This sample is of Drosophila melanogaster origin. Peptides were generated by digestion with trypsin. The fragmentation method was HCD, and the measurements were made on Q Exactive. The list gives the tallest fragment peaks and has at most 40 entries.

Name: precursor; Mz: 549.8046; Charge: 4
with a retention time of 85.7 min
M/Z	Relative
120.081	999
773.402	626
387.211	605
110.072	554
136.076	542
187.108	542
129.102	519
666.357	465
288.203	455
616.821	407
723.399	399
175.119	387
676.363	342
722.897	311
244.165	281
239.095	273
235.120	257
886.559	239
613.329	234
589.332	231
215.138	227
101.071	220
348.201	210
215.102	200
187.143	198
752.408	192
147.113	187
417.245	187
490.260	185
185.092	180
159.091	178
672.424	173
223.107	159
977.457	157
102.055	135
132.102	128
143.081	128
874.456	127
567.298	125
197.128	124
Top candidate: LPHLYQLVVRPDNSFEIR
Match confidence: near certain, 99%
Mods: none; Molecular formula: C101H158N28O27; Calculated monoisotopic mass: 2195.1851 Da; Precursor mass error: +1.9 ppm; Matched intensity: 49%; Bonds covered: 8 of 17; Neutral mass: 2195.189 Da
Ion assignments: imm(Q) = 101.07, imm(E) = 102.06, imm(H) = 110.07, imm(F) = 120.08, imm(Y) = 136.08, y1 = 175.12, int(PH) = 235.12, y2 = 288.20, b3 = 348.20, y3 = 417.25, y10^2 = 616.82, y11^2 = 666.36, y12^2 = 722.90, y12^2 iso1 = 723.40, b6 = 752.41, y8 = 977.46